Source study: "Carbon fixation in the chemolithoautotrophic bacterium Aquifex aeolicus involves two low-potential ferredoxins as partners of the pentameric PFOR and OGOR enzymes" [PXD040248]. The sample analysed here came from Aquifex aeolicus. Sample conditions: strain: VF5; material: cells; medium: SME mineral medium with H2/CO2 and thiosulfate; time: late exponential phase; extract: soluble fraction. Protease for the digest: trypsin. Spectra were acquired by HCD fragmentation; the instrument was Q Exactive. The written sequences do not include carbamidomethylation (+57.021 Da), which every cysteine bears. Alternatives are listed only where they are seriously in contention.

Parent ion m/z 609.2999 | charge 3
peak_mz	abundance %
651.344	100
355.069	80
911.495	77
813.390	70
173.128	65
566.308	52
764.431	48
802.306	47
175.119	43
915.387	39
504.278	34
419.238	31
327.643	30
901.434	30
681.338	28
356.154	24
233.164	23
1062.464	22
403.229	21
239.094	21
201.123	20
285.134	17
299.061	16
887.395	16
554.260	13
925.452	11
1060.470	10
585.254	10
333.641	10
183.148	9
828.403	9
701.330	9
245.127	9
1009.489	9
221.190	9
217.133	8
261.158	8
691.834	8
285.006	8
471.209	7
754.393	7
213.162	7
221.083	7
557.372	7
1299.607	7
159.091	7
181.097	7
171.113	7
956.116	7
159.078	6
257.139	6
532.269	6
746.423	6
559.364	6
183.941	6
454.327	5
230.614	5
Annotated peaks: 651.34 -> y5, 911.50 -> y7, 764.43 -> y6, 802.31 -> b6, 175.12 -> y1, 915.39 -> b7, 504.28 -> y4, 233.16 -> int IF-CO, 1062.46 -> b8, 403.23 -> y3, 285.13 -> b2, 887.40 -> a7, 585.25 -> b4, 261.16 -> int IF, 471.21 -> b3, 159.09 -> imm W, 171.11 -> int GI, 257.14 -> a2, 746.42 -> y6-H2O
Assignment: HFWNCGIFLFTLDR
Confidence in the match: 99%
Modified residues: only the fixed ones | Formula: C87H120N22O20S | Matched intensity: 44% | Cleavages seen: 10 of 13 | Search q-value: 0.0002 | Precursor neutral mass: 1824.878 Da | Residues the ladder does not order: H1-F2, C5-G6, L12-D13